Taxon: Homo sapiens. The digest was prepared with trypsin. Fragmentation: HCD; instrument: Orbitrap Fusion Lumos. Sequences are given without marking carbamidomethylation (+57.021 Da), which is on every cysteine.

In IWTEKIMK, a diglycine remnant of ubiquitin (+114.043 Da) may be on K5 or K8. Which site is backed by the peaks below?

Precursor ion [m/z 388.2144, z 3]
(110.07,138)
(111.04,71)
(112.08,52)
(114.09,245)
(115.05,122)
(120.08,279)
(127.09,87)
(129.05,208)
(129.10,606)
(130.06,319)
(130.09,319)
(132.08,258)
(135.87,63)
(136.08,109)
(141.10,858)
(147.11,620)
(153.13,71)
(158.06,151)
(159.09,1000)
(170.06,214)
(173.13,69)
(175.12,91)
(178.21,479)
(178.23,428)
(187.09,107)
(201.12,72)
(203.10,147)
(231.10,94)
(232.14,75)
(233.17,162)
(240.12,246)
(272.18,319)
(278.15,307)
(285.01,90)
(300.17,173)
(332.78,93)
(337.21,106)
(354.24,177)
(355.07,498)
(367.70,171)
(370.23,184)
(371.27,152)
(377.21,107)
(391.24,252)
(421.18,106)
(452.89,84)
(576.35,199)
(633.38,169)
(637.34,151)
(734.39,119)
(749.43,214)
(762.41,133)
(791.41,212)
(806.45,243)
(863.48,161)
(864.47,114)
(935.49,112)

The site is K5, and the peptide is written IWTEK(gg)IMK. A modification at K5 accounts for y1 at 147.11, y2 at 278.15 and y3 at 391.24, whereas one at K8 does not.

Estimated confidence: 99%
Ion assignments: 129.10 = y1-H2O, 130.09 = y1-NH3, 147.11 = y1, 159.09 = immonium W, 272.18 = a2, 278.15 = y2, 300.17 = b2, 391.24 = y3, 633.38 = y4, 762.41 = y5, 863.48 = y6